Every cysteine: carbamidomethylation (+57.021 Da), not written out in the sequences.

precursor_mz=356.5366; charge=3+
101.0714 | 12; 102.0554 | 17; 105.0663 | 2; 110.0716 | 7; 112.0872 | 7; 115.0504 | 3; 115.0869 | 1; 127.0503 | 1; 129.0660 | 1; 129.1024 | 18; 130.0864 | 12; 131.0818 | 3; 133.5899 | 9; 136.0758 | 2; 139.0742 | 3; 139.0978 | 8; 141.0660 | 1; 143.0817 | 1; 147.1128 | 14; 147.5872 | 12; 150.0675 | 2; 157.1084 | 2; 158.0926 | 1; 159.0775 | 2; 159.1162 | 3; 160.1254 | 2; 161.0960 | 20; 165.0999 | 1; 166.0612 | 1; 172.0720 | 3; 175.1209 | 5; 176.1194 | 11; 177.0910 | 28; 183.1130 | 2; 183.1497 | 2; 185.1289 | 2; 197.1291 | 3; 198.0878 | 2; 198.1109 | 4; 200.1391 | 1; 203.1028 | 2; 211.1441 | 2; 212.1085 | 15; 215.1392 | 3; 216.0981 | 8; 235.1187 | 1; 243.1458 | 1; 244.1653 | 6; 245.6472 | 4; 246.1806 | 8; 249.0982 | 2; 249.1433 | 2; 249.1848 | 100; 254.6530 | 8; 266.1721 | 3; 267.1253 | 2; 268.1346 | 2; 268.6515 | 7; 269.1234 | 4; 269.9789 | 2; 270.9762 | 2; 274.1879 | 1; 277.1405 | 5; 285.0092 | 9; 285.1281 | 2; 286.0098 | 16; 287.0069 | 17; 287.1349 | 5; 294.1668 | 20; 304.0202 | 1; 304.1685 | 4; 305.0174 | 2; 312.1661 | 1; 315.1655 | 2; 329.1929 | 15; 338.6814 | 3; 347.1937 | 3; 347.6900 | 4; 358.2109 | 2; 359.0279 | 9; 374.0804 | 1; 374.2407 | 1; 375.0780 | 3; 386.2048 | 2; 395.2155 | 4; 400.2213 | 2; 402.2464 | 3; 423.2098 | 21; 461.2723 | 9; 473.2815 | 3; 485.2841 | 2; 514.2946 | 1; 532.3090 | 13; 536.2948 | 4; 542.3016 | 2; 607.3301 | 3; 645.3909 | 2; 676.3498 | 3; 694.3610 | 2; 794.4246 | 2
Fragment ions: 147.1128 is y1 +K | 246.1806 is y2 +V | 374.2407 is y3 +Q | 461.2723 is y4 +S | 532.3090 is y5 +A | 645.3909 is y6 +L | 294.1668 is b2 +RH | 147.5872 is b2^2 | 423.2098 is b3 +E | 212.1085 is b3^2 | 536.2948 is b4 +L | 268.6515 is b4^2 | 607.3301 is b5 +A | 304.1685 is b5^2 | 694.3610 is b6 +S | 347.6900 is b6^2 | 129.1024 is y1-H2O | 130.0864 is y1-NH3 | 514.2946 is y5-H2O | 277.1405 is b2-NH3 | 139.0742 is b2-NH3^2 | 203.1028 is b3-H2O^2 | 676.3498 is b6-H2O | 338.6814 is b6-H2O^2 | 266.1721 is a2 | 395.2155 is a3 | 269.1234 is internal-ASQ-H2O | 287.1349 is internal-ASQ | 315.1655 is internal-SQV | 386.2048 is internal-ASQV | 400.2213 is internal-LASQ | 101.0714 is immonium Q | 102.0554 is immonium E | 110.0716 is immonium H | 112.0872 is immonium R-NH3
Best match: RHELASQVK
Estimated confidence: very strong
Mods: none | Calculated monoisotopic mass: 1066.5883 Da | Error: -0.3 ppm | Bond coverage: 7 of 8 | Protein match: adenylate kinase (CHLRE_12g519950v5, A0A2K3D425) | Protein positions: 2496-2504 | Organism: Chlamydomonas reinhardtii | Observed mass: 1066.588 Da | Stretches of unproven order: R1-H2

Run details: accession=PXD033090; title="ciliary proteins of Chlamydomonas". The sample was taken from Chlamydomonas reinhardtii. Recorded for this sample: strain: 21gr (CC-1690, mt+); genotype: wild type; material: cilia. Protease for the digest: trypsin. Which instrument and fragmentation? Q Exactive HF and HCD.